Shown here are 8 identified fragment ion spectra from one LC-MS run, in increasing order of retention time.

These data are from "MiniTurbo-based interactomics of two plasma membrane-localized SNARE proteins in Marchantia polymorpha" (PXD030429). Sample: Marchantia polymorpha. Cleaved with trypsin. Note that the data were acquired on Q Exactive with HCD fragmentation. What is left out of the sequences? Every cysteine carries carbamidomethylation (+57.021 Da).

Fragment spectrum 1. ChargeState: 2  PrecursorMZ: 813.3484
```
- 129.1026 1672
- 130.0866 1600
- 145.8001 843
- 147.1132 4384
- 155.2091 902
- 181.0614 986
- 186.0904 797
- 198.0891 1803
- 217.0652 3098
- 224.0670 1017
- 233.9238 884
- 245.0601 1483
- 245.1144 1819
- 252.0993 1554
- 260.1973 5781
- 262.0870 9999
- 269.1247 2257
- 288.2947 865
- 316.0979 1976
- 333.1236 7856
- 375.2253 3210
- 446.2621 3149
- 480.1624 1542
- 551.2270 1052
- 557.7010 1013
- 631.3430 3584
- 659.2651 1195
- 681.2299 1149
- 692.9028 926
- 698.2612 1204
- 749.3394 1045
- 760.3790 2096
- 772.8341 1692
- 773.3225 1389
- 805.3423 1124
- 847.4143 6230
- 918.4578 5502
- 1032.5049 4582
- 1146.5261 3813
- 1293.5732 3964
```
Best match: M[Oxidation]NAM[Oxidation]NNASENAADLK [firm, 99%]
Labelled peaks:
147.1132  y_1+
260.1973  y_2+
375.2253  y_3+
446.2621  y_4+
631.3430  y_6+
760.3790  y_7+
847.4143  y_8+
918.4578  y_9+
1032.5049  y_10+
1146.5261  y_11+
1293.5732  y_12+
262.0870  b_2+
333.1236  b_3+
480.1624  b_4+
129.1026  y_1-H2O+
130.0866  y_1-NH3+
198.0891  b_2-CH4SO+
245.0601  b_2-NH3+
269.1247  b_3-CH4SO+
316.0979  b_3-NH3+

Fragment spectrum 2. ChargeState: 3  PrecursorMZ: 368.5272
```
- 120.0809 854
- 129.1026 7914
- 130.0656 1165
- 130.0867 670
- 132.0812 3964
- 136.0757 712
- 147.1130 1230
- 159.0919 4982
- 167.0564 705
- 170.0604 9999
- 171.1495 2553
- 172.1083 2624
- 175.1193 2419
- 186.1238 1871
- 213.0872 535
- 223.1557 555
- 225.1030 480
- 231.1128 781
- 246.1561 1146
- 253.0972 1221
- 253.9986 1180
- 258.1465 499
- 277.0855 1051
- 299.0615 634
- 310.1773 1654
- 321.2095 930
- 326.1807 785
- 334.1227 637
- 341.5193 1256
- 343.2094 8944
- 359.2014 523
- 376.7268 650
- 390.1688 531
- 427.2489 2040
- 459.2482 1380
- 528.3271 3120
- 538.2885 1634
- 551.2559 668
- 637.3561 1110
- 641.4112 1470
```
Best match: WM[Oxidation]EIGKPAR [firm, 99%]
Labelled peaks:
175.1193  y_1+
246.1561  y_2+
343.2094  y_3+
172.1083  y_3++
528.3271  y_5+
641.4112  y_6+
321.2095  y_6++
459.2482  y_8++
334.1227  b_2+
326.1807  y_3-NH3+
376.7268  y_7-H2O++
427.2489  y_8-CH4SO++
390.1688  int(M[Oxidation]EI)
159.0919  Imm-W

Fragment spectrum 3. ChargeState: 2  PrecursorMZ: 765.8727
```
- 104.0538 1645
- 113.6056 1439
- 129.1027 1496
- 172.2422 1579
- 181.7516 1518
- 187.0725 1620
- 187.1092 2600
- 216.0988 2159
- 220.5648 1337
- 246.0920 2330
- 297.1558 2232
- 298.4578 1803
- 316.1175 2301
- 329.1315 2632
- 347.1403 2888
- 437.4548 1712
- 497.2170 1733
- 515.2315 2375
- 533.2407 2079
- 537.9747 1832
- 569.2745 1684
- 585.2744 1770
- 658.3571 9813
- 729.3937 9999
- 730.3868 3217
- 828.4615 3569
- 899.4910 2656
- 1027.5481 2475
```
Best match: STGEEQAVAPSTPTR [good, 90%]
Labelled peaks:
658.3571  y_6+
729.3937  y_7+
828.4615  y_8+
899.4910  y_9+
1027.5481  y_10+
316.1175  int(GEE)

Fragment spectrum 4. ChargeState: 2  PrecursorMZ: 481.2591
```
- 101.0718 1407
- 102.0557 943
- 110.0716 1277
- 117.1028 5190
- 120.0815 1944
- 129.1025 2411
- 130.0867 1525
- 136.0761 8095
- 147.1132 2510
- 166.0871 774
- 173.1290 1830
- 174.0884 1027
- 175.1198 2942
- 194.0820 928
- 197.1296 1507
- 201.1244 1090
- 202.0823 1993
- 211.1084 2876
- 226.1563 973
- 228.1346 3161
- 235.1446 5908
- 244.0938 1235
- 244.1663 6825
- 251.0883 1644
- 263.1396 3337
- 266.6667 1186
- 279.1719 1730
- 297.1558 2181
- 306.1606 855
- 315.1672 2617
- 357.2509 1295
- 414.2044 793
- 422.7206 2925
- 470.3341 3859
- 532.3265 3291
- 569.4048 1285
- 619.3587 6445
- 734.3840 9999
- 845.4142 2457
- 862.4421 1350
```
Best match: VQDSPFLR [firm, 99%]
Labelled peaks:
175.1198  y_1+
532.3265  y_4+
266.6667  y_4++
619.3587  y_5+
734.3840  y_6+
862.4421  y_7+
228.1346  b_2+
845.4142  y_7-NH3+
422.7206  y_7-H2O++
211.1084  b_2-NH3+
315.1672  a_3+
101.0718  Imm-Q
120.0815  Imm-F

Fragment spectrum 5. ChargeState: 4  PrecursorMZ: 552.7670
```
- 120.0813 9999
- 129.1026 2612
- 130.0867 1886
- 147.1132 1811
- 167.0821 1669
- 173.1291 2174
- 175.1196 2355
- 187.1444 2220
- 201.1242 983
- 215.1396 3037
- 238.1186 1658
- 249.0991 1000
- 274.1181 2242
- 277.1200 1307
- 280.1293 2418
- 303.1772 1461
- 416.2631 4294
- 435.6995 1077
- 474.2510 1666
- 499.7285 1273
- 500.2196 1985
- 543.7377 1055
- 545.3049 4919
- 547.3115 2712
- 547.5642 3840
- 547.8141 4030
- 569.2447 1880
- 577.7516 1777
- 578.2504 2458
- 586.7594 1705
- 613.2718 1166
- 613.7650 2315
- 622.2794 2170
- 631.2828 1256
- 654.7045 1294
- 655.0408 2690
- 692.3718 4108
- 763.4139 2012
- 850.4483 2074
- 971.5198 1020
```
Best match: QHAGEHNLESSAPSAFELQR [good, 90%]
Labelled peaks:
175.1196  y_1+
303.1772  y_2+
416.2631  y_3+
545.3049  y_4+
692.3718  y_5+
763.4139  y_6+
850.4483  y_7+
474.2510  y_8++
631.2828  b_12++
249.0991  b_2-NH3+
435.6995  b_8-NH3++
499.7285  b_9-H2O++
500.2196  b_9-NH3++
543.7377  b_10-NH3++
586.7594  b_11-H2O++
622.2794  b_12-H2O++
277.1200  int(FE)
120.0813  Imm-F

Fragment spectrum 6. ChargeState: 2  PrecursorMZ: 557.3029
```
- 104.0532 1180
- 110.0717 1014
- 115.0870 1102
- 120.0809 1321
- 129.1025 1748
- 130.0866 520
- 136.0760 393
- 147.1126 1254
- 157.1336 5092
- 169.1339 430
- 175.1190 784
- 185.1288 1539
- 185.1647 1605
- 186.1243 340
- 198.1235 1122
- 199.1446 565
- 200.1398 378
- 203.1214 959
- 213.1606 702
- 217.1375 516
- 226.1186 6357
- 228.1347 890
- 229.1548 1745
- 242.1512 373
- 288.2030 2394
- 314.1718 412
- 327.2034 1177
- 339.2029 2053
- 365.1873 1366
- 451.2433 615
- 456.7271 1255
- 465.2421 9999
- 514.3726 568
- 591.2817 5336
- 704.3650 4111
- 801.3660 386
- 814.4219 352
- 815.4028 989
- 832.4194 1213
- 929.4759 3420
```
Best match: ALPQLPESMK [firm, 99%]
Labelled peaks:
147.1126  y_1+
365.1873  y_3+
591.2817  y_5+
704.3650  y_6+
832.4194  y_7+
929.4759  y_8+
465.2421  y_8++
185.1288  b_2+
129.1025  y_1-H2O+
130.0866  y_1-NH3+
815.4028  y_7-NH3+
456.7271  y_8-NH3++
157.1336  a_2+
198.1235  int(PQ-CO)
226.1186  int(PQ)
242.1512  int(QL)
339.2029  int(LPQ)
104.0532  Imm-M

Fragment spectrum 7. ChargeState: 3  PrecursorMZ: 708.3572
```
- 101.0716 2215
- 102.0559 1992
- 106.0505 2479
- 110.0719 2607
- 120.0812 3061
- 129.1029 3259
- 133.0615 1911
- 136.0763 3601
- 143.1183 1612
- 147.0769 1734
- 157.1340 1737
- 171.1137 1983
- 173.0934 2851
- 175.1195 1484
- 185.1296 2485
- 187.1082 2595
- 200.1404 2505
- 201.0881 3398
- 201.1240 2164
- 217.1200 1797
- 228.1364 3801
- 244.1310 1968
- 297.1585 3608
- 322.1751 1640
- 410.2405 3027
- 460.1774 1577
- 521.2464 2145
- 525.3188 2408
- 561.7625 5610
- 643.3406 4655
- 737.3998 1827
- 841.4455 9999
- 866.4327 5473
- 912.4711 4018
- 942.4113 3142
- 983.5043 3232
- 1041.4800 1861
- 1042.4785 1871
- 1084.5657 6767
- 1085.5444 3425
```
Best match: AEDNAVAAAEVVAAPTPVENGK [good, 90%]
Labelled peaks:
643.3406  y_6+
322.1751  y_6++
841.4455  y_8+
912.4711  y_9+
983.5043  y_10+
201.0881  b_2+
942.4113  b_10+
1041.4800  b_11+
129.1029  y_1-H2O+
187.1082  y_2-NH3+
173.0934  a_2+
102.0559  Imm-E
1042.4785  b_11+ M+1

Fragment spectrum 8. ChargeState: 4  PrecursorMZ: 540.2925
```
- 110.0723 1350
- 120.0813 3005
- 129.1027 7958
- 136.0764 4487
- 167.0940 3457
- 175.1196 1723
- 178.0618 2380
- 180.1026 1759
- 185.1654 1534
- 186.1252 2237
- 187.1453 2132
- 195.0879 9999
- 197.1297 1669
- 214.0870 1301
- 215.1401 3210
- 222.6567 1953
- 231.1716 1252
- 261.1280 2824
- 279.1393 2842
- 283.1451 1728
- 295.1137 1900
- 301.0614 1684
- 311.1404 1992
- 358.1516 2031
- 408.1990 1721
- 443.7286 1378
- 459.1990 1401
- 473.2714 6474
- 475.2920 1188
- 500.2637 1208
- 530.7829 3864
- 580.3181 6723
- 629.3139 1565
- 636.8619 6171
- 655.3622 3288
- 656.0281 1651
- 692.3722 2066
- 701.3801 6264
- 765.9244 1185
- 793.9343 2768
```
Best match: GHYTIGKEIVDLCLDRIR [firm, 99%]
Labelled peaks:
175.1196  y_1+
222.6567  y_3++
473.2714  y_7++
530.7829  y_8++
580.3181  y_9++
636.8619  y_10++
701.3801  y_11++
793.9343  y_13++
655.3622  y_16+++
195.0879  b_2+
358.1516  b_3+
459.1990  b_4+
629.3139  b_6+
443.7286  b_8++
500.2637  b_9++
692.3722  y_11-H2O++
167.0940  a_2+
186.1252  int(GK)
187.1453  int(TI-CO)
197.1297  int(TI-H2O)
215.1401  int(TI)
110.0723  Imm-H
136.0764  Imm-Y